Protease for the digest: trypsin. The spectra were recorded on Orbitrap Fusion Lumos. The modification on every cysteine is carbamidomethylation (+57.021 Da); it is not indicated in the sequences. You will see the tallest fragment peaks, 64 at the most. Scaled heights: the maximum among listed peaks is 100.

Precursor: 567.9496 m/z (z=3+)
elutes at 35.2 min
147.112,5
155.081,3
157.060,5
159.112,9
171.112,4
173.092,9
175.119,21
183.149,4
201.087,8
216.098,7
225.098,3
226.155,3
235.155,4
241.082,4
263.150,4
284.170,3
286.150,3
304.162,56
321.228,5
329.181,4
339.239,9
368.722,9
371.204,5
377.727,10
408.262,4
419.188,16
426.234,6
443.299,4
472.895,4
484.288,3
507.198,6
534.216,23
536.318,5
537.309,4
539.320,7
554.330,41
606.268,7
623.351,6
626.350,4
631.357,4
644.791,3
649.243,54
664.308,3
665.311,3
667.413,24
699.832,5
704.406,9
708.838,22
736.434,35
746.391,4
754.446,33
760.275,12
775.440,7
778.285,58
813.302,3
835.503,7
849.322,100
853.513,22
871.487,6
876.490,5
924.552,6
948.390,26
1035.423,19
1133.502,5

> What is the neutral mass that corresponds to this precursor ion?
Taking the proton mass 1.00728 off the m/z and then multiplying by 3 gives 1700.827 Da.

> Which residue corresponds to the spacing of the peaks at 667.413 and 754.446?
The gap is 87.033, which matches serine (S), residue mass 87.032.

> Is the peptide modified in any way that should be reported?
No reportable modification.

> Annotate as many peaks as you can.
171.112  internal VA
173.092  internal AE-CO
175.119  y1
201.087  internal AE
216.098  internal SQ
226.155  b2
286.150  y2-H2O
304.162  y2
321.228  b3-H2O
329.181  internal ISQ
339.239  b3
368.722  b7-H2O(2+)
377.727  b7(2+)
408.262  b4-H2O
419.188  y3
426.234  internal PISQ
534.216  y4
536.318  b5-H2O
539.320  internal PISQI
554.330  b5
626.350  internal PISQIS
649.243  y5
667.413  b6
736.434  b7-H2O
754.446  b7
760.275  y6-H2O
778.285  y6
835.503  b8-H2O
849.322  y7
853.513  b8
924.552  b9
948.390  y8
1035.423  y9

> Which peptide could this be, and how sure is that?
KPISQISVAEDDDER (confidence 99%)

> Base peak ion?
m/z 849.322 = y7; the last 7 residues (AEDDDER), charge 1+.

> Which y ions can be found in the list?
y1, y2, y3, y4, y5, y6, y7, y8 and y9.